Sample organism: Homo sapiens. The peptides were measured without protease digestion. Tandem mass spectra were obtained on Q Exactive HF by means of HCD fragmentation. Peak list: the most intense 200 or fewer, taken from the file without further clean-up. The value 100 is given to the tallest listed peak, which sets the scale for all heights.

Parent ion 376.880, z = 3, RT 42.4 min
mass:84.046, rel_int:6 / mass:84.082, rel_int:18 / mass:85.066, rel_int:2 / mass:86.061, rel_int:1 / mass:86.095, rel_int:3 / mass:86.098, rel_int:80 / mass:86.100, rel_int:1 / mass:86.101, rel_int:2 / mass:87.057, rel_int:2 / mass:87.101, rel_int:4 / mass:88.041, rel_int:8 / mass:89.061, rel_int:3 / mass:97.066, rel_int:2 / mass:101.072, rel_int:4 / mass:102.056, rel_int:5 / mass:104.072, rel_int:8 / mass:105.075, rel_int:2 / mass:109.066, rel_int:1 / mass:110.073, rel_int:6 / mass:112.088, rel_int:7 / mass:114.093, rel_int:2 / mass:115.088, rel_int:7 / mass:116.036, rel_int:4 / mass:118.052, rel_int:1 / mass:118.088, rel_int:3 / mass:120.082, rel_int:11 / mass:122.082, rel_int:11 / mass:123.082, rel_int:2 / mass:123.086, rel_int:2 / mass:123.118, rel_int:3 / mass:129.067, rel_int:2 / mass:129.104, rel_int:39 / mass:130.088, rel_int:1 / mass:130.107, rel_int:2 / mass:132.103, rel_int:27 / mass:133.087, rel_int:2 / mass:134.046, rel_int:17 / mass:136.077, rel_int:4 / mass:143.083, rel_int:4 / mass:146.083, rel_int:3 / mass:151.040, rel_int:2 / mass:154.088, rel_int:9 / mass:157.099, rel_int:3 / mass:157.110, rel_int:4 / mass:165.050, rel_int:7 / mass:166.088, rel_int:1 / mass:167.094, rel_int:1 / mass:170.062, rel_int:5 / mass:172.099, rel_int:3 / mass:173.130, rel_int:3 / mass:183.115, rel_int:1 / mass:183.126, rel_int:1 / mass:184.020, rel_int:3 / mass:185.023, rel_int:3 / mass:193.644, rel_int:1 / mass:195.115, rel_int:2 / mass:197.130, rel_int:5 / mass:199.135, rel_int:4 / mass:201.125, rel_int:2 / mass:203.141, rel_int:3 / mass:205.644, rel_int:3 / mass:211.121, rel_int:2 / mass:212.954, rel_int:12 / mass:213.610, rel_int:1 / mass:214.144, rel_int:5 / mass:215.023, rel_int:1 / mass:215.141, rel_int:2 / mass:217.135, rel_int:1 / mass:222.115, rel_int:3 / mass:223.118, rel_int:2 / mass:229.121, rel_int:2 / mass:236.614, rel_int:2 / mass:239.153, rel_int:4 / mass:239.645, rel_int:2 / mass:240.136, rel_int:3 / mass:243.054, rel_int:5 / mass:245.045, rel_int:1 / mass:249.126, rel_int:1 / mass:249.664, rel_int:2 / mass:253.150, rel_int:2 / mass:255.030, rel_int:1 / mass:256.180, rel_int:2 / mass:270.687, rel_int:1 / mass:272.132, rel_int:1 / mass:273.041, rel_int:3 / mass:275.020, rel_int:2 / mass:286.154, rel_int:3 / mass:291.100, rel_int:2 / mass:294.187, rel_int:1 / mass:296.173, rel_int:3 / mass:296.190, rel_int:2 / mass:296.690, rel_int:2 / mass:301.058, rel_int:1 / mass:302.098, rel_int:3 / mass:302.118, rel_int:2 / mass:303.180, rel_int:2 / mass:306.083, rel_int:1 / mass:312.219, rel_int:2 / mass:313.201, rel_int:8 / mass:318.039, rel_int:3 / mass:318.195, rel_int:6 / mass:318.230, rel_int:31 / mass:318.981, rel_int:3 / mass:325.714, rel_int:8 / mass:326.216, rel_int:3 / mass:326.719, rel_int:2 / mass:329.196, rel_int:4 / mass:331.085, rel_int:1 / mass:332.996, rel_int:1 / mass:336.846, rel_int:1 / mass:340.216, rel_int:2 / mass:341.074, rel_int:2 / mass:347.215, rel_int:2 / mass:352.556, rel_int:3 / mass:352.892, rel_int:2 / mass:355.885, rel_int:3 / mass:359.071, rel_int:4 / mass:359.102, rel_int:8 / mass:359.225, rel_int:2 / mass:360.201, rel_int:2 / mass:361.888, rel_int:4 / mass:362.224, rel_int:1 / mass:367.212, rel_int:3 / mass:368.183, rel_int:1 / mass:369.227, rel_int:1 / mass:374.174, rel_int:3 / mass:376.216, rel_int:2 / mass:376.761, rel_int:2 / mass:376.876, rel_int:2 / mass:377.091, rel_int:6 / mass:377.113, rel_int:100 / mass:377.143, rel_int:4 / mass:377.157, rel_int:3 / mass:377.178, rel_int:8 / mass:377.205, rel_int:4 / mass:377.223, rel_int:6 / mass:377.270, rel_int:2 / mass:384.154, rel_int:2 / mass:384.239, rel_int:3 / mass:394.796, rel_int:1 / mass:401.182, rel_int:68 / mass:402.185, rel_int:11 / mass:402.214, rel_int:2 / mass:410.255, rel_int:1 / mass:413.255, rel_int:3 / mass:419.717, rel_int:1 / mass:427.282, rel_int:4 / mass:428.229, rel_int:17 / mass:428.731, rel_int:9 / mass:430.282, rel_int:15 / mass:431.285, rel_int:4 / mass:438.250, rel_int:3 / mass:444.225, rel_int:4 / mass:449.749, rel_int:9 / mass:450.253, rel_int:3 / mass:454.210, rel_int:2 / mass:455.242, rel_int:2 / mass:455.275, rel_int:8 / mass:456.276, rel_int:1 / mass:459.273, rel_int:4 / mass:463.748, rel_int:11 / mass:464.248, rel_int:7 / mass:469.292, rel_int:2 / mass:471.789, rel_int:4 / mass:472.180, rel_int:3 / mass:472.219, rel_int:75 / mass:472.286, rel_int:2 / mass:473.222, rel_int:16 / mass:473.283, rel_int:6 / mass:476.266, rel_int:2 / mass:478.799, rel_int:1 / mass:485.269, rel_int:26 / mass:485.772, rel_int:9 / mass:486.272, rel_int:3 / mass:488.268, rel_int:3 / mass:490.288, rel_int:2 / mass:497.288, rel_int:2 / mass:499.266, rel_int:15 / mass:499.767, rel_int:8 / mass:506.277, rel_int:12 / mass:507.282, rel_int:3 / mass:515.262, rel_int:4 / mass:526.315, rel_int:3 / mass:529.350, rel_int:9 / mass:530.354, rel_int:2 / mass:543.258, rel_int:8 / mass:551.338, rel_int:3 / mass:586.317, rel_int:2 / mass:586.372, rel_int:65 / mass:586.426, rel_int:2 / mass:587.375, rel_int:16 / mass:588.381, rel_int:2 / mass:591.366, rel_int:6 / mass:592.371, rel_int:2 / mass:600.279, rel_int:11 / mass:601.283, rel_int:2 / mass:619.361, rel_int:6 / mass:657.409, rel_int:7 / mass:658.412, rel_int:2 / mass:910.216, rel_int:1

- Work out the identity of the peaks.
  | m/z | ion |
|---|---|
| 118.088 | y1 |
| 586.372 | y6 |
| 657.409 | y7 |
| 286.154 | b2 |
| 401.182 | b3 |
| 472.219 | b4 |
| 236.614 | b4++ |
| 543.258 | b5 |
| 272.132 | b5++ |
| 506.277 | b10++ |
| 157.099 | y2-H2O |
| 384.154 | b3-NH3 |
| 454.210 | b4-H2O |
| 444.225 | a4 |
| 515.262 | a5 |
| 376.876 | precursor+++ |
| 84.046 | imm(E-H2O) |
| 86.098 | imm(L/I) |
| 88.041 | imm(D) |
| 102.056 | imm(E) |
| 112.088 | imm(R-NH3) |
| 402.185 | b3 13C |
| 473.222 | b4 13C |
| 587.375 | y6 13C |
| 588.381 | y6 13C2 |
| 658.412 | y7 13C |

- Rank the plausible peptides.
  REDAARAIAGV 0.95

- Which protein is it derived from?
  Eukaryotic translation initiation factor 3 subunit G (EIF3G, O75821), residues 290 to 300.

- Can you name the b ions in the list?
  b2, b3, b4, b5 and b10.

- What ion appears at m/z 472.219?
  The peak at m/z 472.219 is b4: the first 4 residues (REDA), charge 1+.